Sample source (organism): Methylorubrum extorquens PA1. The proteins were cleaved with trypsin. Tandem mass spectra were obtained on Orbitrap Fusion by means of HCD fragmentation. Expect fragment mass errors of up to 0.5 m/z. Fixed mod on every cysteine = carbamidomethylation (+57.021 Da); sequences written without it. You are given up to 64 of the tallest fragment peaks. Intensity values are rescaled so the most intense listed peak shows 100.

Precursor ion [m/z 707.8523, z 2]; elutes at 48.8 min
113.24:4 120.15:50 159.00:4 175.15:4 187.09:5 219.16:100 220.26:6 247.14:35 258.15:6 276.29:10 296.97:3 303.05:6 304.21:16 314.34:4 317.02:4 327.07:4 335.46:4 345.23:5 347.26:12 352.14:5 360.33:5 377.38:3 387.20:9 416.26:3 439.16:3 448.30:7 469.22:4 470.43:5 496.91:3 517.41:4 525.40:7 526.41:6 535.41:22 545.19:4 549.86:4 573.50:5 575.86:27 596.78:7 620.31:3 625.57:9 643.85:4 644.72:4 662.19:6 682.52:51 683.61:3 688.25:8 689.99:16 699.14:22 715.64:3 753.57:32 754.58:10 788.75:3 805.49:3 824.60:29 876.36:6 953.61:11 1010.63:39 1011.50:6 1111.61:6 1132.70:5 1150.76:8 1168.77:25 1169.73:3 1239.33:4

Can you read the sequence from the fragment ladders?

Given a precursor m/z of 707.8523 and a charge of 2+, the neutral mass equals 1413.690 Da.

y series (read from the C-terminus; start 19.018, water plus a proton):
y1 175.15: +156.13 = R
y3 347.26: +172.11 = a gap that could be A + T, or D + G
y4 448.30: +101.04 = T
y5 535.41: +87.11 = S
y6 682.52: +147.11 = F
y7 753.57: +71.05 = A
y8 824.60: +71.03 = A
y9 953.61: +129.01 = E
y10 1010.63: +57.02 = G
y12 1168.77: +158.14 = a gap that could be A + S, or G + T
From the last y ion to the intact peptide (MH+): 245.93 = a gap that could be D + M, or F + V, or M(+15.99) + V

b series read N-terminus first; origin at a proton (1.007):
b2 247.14: +246.13 = a gap that could be D + M, or F + V, or M(+15.99) + V
b3 304.21: +57.07 = G

Across the two ladders, b 304.21 to the complement of y 1010.63: 100.86 = T

So far the sequence reads {246.13}GTGEAAFST{172.11}R, with masses in place of the unread parts.

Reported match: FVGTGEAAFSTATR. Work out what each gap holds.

FV accounts for the 246.13 gap (calc. 246.137).
AT accounts for the 172.11 gap (calc. 172.085).
The whole peptide comes to 1413.689 Da, against 1413.690 measured.

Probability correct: 0.99
Identified fragments:
| m/z | ion |
|---|---|
| 175.15 | y_1 |
| 219.16 | a_2 |
| 247.14 | b_2 |
| 276.29 | y_2 or a_3 |
| 304.21 | b_3 |
| 347.26 | y_3 |
| 387.20 | b_4-H2O |
| 448.30 | y_4 |
| 517.41 | y_5-H2O |
| 535.41 | y_5 |
| 573.50 | b_6-H2O |
| 575.86 | y_12-H2O 2+ |
| 625.57 | y_13-H2O 2+ |
| 682.52 | y_6 |
| 683.61 | y_6 M+1 |
| 699.14 | p-H2O 2+ |
| 753.57 | y_7 |
| 754.58 | y_7 M+1 |
| 824.60 | y_8 |
| 953.61 | y_9 |
| 1010.63 | y_10 |
| 1011.50 | y_10 M+1 |
| 1150.76 | y_12-H2O |
| 1168.77 | y_12 |
| 1169.73 | y_12 M+1 |